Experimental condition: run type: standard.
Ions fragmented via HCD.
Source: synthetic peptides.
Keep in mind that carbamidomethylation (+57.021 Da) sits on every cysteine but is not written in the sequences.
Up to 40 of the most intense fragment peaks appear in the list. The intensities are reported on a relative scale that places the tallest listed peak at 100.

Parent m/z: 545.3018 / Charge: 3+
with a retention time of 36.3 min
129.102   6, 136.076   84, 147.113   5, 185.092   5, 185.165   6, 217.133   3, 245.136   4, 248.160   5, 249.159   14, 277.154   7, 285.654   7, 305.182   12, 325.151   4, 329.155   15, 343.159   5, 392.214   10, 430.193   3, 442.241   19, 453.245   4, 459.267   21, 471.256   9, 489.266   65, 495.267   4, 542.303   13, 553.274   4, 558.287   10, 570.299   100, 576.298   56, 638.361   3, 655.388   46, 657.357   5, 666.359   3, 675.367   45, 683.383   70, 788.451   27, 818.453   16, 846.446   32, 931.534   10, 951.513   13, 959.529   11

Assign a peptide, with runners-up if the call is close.
RGDLQIYLVSPSGTK
Estimated probability: 99%

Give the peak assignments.
ion	m/z
y1 +K	147.113
y2 +T	248.160
y3 +G	305.182
y4 +S	392.214
y5 +P	489.266
y5^2	245.136
y6 +S	576.298
y7 +V	675.367
y8 +L	788.451
y9 +Y	951.513
b3 +RGD	329.155
b4 +L	442.241
b5 +Q	570.299
b5^2	285.654
b6 +I	683.383
b7 +Y	846.446
b8 +L	959.529
y1-H2O	129.102
y5-H2O	471.256
y6-H2O	558.287
y7-H2O	657.357
b5-NH3	553.274
b6-NH3	666.359
a5	542.303
a6	655.388
a7	818.453
a8	931.534
int. SP	185.092
int. IY-CO	249.159
int. IY	277.154
int. PSGT	343.159
immonium Y	136.076

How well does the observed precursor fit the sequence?
Theoretical m/z = 545.3018, thus error = 0.0 ppm.